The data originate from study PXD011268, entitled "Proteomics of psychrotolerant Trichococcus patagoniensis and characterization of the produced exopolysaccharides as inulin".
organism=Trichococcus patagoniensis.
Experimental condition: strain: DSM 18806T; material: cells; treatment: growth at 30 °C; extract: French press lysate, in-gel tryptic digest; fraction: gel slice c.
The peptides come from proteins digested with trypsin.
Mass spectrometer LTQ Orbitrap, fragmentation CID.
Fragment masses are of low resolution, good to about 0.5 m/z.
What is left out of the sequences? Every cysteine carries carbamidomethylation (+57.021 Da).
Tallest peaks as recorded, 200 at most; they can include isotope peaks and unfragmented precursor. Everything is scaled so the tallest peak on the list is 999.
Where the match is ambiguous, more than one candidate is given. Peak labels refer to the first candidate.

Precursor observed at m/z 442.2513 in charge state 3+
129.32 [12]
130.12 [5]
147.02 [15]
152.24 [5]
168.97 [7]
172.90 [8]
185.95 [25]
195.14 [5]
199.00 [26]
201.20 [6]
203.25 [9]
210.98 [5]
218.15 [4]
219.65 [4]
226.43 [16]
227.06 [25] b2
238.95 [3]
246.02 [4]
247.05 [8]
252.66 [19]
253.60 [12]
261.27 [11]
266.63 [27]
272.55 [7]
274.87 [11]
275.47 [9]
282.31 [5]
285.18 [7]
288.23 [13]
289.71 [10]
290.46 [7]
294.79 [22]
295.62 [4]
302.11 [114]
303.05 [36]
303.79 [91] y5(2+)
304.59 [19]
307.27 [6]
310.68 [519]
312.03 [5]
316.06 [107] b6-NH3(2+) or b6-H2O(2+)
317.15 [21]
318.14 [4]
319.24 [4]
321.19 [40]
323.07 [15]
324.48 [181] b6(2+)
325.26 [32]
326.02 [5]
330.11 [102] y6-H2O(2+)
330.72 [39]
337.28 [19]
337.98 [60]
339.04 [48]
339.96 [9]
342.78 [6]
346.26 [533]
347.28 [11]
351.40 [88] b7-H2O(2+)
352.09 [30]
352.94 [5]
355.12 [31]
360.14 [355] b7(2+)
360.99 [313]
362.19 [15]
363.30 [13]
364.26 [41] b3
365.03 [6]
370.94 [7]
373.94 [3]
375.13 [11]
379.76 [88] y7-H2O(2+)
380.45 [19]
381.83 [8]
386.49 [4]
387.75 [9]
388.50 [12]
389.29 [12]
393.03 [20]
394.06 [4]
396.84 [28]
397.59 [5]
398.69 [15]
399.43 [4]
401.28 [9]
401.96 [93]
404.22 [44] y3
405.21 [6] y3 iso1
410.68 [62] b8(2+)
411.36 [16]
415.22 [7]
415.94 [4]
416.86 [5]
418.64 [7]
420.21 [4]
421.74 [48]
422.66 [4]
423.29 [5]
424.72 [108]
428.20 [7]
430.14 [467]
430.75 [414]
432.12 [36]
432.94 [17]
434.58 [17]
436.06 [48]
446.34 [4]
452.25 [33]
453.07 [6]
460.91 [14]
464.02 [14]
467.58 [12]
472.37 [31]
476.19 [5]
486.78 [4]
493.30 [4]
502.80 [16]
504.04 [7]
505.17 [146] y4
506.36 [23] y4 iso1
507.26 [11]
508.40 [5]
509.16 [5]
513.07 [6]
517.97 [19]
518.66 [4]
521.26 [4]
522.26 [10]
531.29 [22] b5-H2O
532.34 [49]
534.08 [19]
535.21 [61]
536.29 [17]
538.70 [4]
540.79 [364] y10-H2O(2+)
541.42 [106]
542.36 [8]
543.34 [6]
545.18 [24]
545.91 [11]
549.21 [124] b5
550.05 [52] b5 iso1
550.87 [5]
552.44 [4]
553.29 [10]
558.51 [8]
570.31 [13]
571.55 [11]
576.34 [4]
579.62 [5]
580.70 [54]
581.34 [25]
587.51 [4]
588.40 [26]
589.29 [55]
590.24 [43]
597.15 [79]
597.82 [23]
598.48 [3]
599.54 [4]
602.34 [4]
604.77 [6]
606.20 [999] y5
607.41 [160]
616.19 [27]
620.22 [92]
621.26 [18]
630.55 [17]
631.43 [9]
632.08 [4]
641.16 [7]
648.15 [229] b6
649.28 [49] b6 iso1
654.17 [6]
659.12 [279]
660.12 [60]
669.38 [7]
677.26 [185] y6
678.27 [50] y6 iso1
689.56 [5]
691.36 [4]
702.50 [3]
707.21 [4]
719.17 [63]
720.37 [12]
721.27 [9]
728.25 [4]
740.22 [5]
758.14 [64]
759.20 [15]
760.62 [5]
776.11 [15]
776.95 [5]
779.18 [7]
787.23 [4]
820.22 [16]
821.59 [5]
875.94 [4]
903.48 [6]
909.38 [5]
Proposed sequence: LLHGQVATTWAK
Conf.: firm, 99%
Runners-up: none found
Theoretical neutral mass: 1323.7299 Da | Mass error: +1.6 ppm | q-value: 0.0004 | From protein: PTS system mannose-specific EIIAB component (C8U37_10881, A0A2T5IL11) | Protein positions: 173-184 | Protein's organism: Trichococcus patagoniensis | Measured neutral mass: 1323.732 Da